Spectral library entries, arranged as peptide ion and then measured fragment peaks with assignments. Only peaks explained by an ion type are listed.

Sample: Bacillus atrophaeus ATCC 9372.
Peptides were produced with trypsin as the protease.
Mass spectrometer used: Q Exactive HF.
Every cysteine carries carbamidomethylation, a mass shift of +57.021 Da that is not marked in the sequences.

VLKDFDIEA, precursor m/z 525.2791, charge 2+
84.045 186 imm E-H2O
84.081 225 imm K-NH3
86.097 999 imm L/I
90.055 142 y1
102.055 328 imm E
120.081 172 imm F
185.164 183 a2
201.087 505 y2-H2O
213.158 76 b2
219.097 51 y2
378.128 72 internal DFD
506.225 73 internal KDFD
718.370 277 b6
831.466 72 b7
Reliability: 98%

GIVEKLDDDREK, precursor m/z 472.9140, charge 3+
129.102 796 y1-H2O
130.086 197 y1-NH3
143.118 999 a2
147.113 258 y1
171.112 178 b2
509.763 303 y8^2
565.279 110 y9-H2O^2
574.282 170 y9^2
623.816 414 y10^2
662.314 111 y5
777.339 203 y6
890.421 270 y7
Reliability: 99%

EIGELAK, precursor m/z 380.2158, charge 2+
84.045 245 imm E-H2O
84.081 341 imm K-NH3
86.097 999 imm L/I
102.055 330 a1
129.102 372 y1-H2O
130.086 282 y1-NH3
147.112 632 y1
159.076 84 internal GE-CO
187.071 631 internal GE
200.140 115 y2-H2O
215.139 540 a2
218.150 596 y2
225.123 218 b2-H2O
243.133 60 b2
300.155 377 b3
331.233 521 y3
371.191 61 internal GELA
460.276 57 y4
499.285 102 y5-H2O
517.297 826 y5
Reliability: 99%

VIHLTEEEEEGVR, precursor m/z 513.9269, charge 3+
110.071 188 imm H
158.091 97 y1-NH3
175.119 692 y1
185.165 119 a2
213.086 160 internal TE-H2O
215.138 111 internal LT
231.097 98 internal TE
241.082 415 internal EE-H2O
251.149 195 internal IH
259.091 221 internal EE
331.208 999 y3
350.217 431 b3
442.241 165 y4-H2O
460.250 974 y4
463.300 250 b4
564.345 252 b5
571.276 208 y5-H2O
589.293 831 y5
675.382 317 b6-H2O
693.395 195 b6
700.326 150 y6-H2O
718.336 403 y6
822.430 353 b7
Reliability: 99%